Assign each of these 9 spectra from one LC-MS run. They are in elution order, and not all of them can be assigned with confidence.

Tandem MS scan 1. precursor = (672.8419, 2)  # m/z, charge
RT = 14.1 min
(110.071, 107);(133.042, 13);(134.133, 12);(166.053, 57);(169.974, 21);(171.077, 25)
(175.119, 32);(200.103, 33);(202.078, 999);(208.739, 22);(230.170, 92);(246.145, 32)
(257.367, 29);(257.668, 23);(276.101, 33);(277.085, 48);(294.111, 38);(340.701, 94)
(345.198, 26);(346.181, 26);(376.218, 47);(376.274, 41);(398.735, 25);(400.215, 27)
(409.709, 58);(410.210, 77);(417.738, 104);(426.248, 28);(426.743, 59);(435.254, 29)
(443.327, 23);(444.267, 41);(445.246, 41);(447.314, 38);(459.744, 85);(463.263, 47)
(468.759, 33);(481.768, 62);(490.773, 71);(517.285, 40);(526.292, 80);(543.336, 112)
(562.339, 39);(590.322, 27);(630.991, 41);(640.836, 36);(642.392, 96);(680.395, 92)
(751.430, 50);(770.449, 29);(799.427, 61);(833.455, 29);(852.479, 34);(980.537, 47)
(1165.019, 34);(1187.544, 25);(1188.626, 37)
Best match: [TMT6plex]-DVVHATQAQM[Oxidation]
Match probability: 99%
Mods: a TMT 6/10/11-plex tag on the N-terminus and oxidation on M10; Error: -1.0 ppm; Termini: one end was not made by the enzyme
Matched peaks: 166.05 is y1, 294.11 is y2, 345.20 is b1, 444.27 is b2, 543.34 is b3, 680.40 is b4, 751.43 is b5, 376.22 is b5++, 852.48 is b6, 426.74 is b6++, 980.54 is b7, 490.77 is b7++, 526.29 is b8++, 590.32 is b9++, 276.10 is y2-H2O, 277.09 is y2-NH3, 417.74 is b6-H2O++, 481.77 is b7-H2O++, 517.29 is b8-H2O++, 110.07 is immonium H, 230.17 is cleaved tag

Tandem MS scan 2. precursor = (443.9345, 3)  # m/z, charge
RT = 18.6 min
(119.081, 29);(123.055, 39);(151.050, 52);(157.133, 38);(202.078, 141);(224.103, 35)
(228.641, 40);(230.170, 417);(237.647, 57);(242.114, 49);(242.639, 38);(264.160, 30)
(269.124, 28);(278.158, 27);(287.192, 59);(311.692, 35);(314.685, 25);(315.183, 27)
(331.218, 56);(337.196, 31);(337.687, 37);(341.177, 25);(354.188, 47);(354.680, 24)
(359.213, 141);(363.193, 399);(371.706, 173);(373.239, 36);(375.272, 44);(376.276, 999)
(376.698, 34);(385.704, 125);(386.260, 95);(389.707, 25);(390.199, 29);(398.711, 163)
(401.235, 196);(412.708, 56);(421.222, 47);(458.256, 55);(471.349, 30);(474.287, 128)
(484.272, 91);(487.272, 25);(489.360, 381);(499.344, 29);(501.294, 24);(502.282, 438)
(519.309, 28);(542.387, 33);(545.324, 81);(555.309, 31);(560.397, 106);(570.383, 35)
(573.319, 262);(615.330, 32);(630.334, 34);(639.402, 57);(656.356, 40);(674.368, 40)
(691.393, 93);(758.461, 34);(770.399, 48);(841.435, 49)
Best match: no peptide assigned

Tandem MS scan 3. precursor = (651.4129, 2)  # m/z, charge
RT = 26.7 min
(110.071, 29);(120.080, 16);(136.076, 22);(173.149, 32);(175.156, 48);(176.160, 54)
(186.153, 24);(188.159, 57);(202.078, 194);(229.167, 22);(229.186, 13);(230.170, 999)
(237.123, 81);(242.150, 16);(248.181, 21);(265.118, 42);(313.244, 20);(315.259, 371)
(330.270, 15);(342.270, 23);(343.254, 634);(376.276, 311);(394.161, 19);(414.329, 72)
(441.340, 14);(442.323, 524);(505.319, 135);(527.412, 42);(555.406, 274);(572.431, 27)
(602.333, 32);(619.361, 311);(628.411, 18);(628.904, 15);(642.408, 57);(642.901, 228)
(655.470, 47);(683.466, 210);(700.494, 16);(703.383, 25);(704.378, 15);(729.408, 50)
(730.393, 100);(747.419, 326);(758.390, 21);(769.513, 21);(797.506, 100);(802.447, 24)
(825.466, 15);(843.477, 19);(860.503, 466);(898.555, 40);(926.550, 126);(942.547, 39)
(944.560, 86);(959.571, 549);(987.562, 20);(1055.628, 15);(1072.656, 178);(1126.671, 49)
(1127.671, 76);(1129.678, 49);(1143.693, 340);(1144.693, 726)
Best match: [TMT6plex]-IVLQNEK[TMT6plex]
Match probability: 99%
Mods: a TMT 6/10/11-plex tag on the N-terminus and a TMT 6/10/11-plex tag on K7; Error: -0.6 ppm
Matched peaks: 376.28 is y1, 505.32 is y2, 619.36 is y3, 747.42 is y4, 860.50 is y5, 959.57 is y6, 343.25 is b1, 442.32 is b2, 555.41 is b3, 683.47 is b4, 797.51 is b5, 926.55 is b6, 602.33 is y3-NH3, 729.41 is y4-H2O, 730.39 is y4-NH3, 843.48 is y5-NH3, 942.55 is y6-NH3, 315.26 is a1, 414.33 is a2, 527.41 is a3, 655.47 is a4, 769.51 is a5, 898.56 is a6, 642.41 is p-H2O++, 642.90 is p-NH3++, 242.15 is internal LQ, 230.17 is cleaved tag

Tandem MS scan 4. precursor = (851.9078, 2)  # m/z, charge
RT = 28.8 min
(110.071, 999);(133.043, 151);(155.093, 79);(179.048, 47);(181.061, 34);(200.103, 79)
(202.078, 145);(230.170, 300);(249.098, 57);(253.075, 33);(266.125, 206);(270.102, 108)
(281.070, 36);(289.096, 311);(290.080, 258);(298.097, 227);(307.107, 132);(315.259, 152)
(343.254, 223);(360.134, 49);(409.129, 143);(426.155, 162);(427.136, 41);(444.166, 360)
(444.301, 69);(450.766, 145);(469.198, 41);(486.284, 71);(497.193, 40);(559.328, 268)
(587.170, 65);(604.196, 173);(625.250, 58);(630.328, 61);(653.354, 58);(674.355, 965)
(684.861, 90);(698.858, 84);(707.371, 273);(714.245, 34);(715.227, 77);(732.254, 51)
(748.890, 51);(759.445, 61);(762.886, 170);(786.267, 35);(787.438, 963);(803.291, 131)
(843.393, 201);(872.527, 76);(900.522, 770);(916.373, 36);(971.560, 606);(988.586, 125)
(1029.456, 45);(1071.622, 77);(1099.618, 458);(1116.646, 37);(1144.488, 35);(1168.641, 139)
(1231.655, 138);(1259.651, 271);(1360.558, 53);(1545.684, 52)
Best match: [TMT6plex]-ITDDIIAQC[Carbamidomethyl]HQC[Carbamidomethyl]
Match probability: 99%
Mods: a TMT 6/10/11-plex tag on the N-terminus, carbamidomethylation on C9 and carbamidomethylation on C12; Error: -0.4 ppm; Termini: one end was not made by the enzyme
Matched peaks: 179.05 is y1, 307.11 is y2, 444.17 is y3, 604.20 is y4, 732.25 is y5, 803.29 is y6, 916.37 is y7, 1029.46 is y8, 1144.49 is y9, 1360.56 is y11, 343.25 is b1, 444.30 is b2, 559.33 is b3, 674.36 is b4, 787.44 is b5, 900.52 is b6, 971.56 is b7, 1099.62 is b8, 1259.65 is b9, 698.86 is b10++, 762.89 is b11++, 289.10 is y2-H2O, 290.08 is y2-NH3, 426.16 is y3-H2O, 427.14 is y3-NH3, 587.17 is y4-NH3, 715.23 is y5-NH3, 786.27 is y6-NH3, 315.26 is a1, 759.45 is a5, 872.53 is a6, 1071.62 is a8, 1231.66 is a9, 843.39 is p-NH3++, 200.10 is internal AQ, 266.13 is internal HQ, 270.10 is internal C[Carbamidomethyl]H-CO, 298.10 is internal C[Carbamidomethyl]H, 360.13 is internal AQC[Carbamidomethyl], 497.19 is internal AQC[Carbamidomethyl]H, 110.07 is immonium H, 133.04 is immonium C(cam), 230.17 is cleaved tag

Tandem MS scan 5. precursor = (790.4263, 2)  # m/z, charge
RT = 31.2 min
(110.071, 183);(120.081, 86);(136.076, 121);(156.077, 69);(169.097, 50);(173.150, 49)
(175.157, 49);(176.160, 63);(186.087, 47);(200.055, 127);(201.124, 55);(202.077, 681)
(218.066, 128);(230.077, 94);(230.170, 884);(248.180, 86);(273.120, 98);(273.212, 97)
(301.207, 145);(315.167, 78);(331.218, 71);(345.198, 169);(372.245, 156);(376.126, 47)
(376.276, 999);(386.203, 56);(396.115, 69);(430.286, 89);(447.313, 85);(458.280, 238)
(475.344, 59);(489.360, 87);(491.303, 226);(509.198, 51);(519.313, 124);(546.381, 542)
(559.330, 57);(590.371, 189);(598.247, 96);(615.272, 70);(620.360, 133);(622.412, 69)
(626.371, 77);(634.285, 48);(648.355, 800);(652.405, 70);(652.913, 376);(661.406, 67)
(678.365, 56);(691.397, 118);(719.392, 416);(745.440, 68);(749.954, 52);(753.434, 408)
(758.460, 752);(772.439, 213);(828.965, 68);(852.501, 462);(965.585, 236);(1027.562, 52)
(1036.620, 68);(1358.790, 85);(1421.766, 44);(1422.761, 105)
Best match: GGDISNAIVYVDK[TMT6plex]
Match probability: 99%
Mods: a TMT 6/10/11-plex tag on K13; Error: -4.8 ppm
Matched peaks: 376.28 is y1, 491.30 is y2, 590.37 is y3, 753.43 is y4, 852.50 is y5, 965.59 is y6, 1036.62 is y7, 230.08 is b3, 615.27 is b7, 598.25 is b7-NH3, 273.12 is internal SNA, 315.17 is internal ISN, 386.20 is internal ISNA, 136.08 is immonium Y, 230.17 is cleaved tag

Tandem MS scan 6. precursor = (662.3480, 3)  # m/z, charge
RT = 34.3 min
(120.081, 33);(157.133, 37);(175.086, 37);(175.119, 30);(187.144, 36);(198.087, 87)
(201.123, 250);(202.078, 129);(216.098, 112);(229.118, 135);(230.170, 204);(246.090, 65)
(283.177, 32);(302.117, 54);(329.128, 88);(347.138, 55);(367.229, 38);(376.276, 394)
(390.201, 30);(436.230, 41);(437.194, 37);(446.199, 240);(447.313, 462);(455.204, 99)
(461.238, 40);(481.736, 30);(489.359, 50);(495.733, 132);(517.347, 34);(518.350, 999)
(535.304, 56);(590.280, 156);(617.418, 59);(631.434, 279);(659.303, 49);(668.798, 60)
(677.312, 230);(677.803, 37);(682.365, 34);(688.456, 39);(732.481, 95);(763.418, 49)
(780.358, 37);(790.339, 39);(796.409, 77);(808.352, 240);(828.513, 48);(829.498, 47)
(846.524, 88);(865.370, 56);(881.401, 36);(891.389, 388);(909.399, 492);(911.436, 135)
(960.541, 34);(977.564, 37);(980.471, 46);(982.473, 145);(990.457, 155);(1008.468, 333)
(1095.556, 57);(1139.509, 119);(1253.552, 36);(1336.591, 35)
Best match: [TMT6plex]-C[Carbamidomethyl]AESMTVMNTIAAK[TMT6plex]
Match probability: 99%
Mods: a TMT 6/10/11-plex tag on the N-terminus, carbamidomethylation on C1 and a TMT 6/10/11-plex tag on K14; Error: +1.2 ppm; Termini: one end was not made by the enzyme
Matched peaks: 376.28 is y1, 447.31 is y2, 518.35 is y3, 631.43 is y4, 732.48 is y5, 846.52 is y6, 977.56 is y7, 390.20 is b1, 461.24 is b2, 590.28 is b3, 677.31 is b4, 808.35 is b5, 909.40 is b6, 1008.47 is b7, 1139.51 is b8, 1253.55 is b9, 828.51 is y6-H2O, 829.50 is y6-NH3, 960.54 is y7-NH3, 659.30 is b4-H2O, 790.34 is b5-H2O, 891.39 is b6-H2O, 990.46 is b7-H2O, 1336.59 is b10-H2O, 780.36 is a5, 881.40 is a6, 980.47 is a7, 198.09 is internal NT-H2O, 201.12 is internal TV, 216.10 is internal NT, 246.09 is internal MN, 329.13 is internal MNT-H2O, 347.14 is internal MNT, 230.17 is cleaved tag

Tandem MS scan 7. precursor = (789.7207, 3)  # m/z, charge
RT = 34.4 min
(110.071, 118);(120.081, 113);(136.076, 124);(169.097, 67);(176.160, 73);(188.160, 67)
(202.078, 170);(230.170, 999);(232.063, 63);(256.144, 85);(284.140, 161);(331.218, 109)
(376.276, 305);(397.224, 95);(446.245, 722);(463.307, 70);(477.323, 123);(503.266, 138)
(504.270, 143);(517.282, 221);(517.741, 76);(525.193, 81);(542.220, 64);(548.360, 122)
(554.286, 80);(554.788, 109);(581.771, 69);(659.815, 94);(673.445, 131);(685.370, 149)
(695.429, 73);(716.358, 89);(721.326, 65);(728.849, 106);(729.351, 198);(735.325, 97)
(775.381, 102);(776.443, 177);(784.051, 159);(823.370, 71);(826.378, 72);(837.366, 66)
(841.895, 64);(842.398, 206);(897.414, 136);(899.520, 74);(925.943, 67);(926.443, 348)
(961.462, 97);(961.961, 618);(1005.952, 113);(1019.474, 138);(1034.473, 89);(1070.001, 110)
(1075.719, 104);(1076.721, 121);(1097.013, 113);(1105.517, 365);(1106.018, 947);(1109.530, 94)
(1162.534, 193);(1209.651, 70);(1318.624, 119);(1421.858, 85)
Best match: [TMT6plex]-TDAPAPEGYEGEGFFATK[TMT6plex] with a sodium ion in place of a proton (+21.982 Da); the site is not settled
Match probability: 90%
Matched peaks: 376.28 is y1, 477.32 is y2, 548.36 is y3, 695.43 is y4, 899.52 is y6, 554.29 is y8++, 728.85 is y11++, 841.90 is y13++, 925.94 is y15++, 961.46 is y16++, 331.22 is b1, 446.25 is b2, 517.28 is b3, 685.37 is b5, 784.05 is p-NH3+++, 120.08 is immonium F, 136.08 is immonium Y, 230.17 is cleaved tag, 554.79 is y8++ isotope

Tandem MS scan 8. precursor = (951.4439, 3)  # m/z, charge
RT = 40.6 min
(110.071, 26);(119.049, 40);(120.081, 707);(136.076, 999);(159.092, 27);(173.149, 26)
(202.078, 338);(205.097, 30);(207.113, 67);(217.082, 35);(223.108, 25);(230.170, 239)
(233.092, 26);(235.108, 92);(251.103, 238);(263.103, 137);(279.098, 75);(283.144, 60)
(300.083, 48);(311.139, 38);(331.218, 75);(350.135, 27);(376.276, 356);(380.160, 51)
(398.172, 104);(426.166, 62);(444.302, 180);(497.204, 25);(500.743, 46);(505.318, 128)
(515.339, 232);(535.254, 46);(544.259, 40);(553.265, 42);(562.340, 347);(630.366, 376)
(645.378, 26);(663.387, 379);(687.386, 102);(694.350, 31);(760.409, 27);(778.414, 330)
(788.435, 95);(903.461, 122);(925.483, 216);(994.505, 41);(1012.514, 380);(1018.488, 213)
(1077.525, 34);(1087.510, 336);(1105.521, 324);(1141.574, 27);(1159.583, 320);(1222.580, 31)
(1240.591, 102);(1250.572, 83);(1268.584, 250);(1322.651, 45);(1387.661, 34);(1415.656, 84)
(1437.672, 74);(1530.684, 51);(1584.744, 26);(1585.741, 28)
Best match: [TMT6plex]-TIAN[Deamidated]GTDDSYFN[Deamidated]YFSFDTGEK[TMT6plex]
Match probability: 99%
Mods: a TMT 6/10/11-plex tag on the N-terminus, deamidation on N4, deamidation on N12 and a TMT 6/10/11-plex tag on K21; Error: -0.7 ppm
Matched peaks: 376.28 is y1, 505.32 is y2, 562.34 is y3, 663.39 is y4, 778.41 is y5, 925.48 is y6, 1012.51 is y7, 1159.58 is y8, 1322.65 is y9, 1437.67 is y10, 1584.74 is y11, 331.22 is b1, 444.30 is b2, 515.34 is b3, 630.37 is b4, 687.39 is b5, 788.44 is b6, 903.46 is b7, 1018.49 is b8, 1105.52 is b9, 1268.58 is b10, 1415.66 is b11, 1530.68 is b12, 645.38 is y4-H2O, 760.41 is y5-H2O, 994.51 is y7-H2O, 1141.57 is y8-H2O, 1087.51 is b9-H2O, 1250.57 is b10-H2O, 1077.53 is a9, 1240.59 is a10, 1387.66 is a11, 207.11 is internal FS-CO, 217.08 is internal TD, 223.11 is internal SY-CO, 233.09 is internal SY-H2O, 235.11 is internal FS, 251.10 is internal SY, 263.10 is internal FN[Deamidated], 279.10 is internal N[Deamidated]Y, 283.14 is internal YF-CO, 311.14 is internal YF, 350.14 is internal SFD, 380.16 is internal SYF-H2O, 398.17 is internal SYF, 426.17 is internal YFN[Deamidated], 497.20 is internal FSFD, 120.08 is immonium F, 136.08 is immonium Y, 230.17 is cleaved tag, 1585.74 is y11 isotope

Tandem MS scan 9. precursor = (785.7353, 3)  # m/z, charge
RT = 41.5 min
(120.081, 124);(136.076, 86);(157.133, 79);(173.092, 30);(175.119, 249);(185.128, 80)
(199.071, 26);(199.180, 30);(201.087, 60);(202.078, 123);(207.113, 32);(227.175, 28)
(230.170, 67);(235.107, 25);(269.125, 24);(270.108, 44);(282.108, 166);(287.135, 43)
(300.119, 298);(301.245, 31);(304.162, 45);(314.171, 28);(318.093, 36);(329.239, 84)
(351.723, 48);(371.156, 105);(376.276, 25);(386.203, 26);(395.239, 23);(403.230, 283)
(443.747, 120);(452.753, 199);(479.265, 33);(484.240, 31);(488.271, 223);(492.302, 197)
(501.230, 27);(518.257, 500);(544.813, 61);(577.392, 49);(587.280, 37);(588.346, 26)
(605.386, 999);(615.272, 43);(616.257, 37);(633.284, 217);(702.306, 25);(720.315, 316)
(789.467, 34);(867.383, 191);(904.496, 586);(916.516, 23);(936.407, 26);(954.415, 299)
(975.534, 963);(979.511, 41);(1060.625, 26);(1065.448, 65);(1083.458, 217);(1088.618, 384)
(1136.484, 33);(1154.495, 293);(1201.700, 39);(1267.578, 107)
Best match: [TMT6plex]-VYLPSDAIIAESFSN[Deamidated]DVER
Match probability: 99%
Mods: a TMT 6/10/11-plex tag on the N-terminus and deamidation on N15; Error: -0.2 ppm
Matched peaks: 175.12 is y1, 304.16 is y2, 403.23 is y3, 518.26 is y4, 633.28 is y5, 720.32 is y6, 867.38 is y7, 954.42 is y8, 1083.46 is y9, 1154.50 is y10, 1267.58 is y11, 329.24 is b1, 492.30 is b2, 605.39 is b3, 789.47 is b5, 904.50 is b6, 975.53 is b7, 1088.62 is b8, 1201.70 is b9, 287.14 is y2-NH3, 386.20 is y3-NH3, 501.23 is y4-NH3, 615.27 is y5-H2O, 616.26 is y5-NH3, 702.31 is y6-H2O, 936.41 is y8-H2O, 1065.45 is y9-H2O, 1136.48 is y10-H2O, 301.25 is a1, 577.39 is a3, 1060.63 is a8, 157.13 is internal AI-CO, 173.09 is internal AE-CO, 185.13 is internal AI, 199.18 is internal II-CO, 201.09 is internal AE, 207.11 is internal SF-CO, 227.18 is internal II, 235.11 is internal SF, 282.11 is internal PSD-H2O, 300.12 is internal PSD, 314.17 is internal IAE, 318.09 is internal SN[Deamidated]D, 371.16 is internal PSDA, 484.24 is internal PSDAI, 120.08 is immonium F, 136.08 is immonium Y, 230.17 is cleaved tag

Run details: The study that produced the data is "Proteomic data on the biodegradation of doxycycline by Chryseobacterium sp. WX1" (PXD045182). Species sampled: Chryseobacterium sp. P567. Cleaved with trypsin. Mass spectrometer: Orbitrap Exploris 480. Fragmentation method: HCD.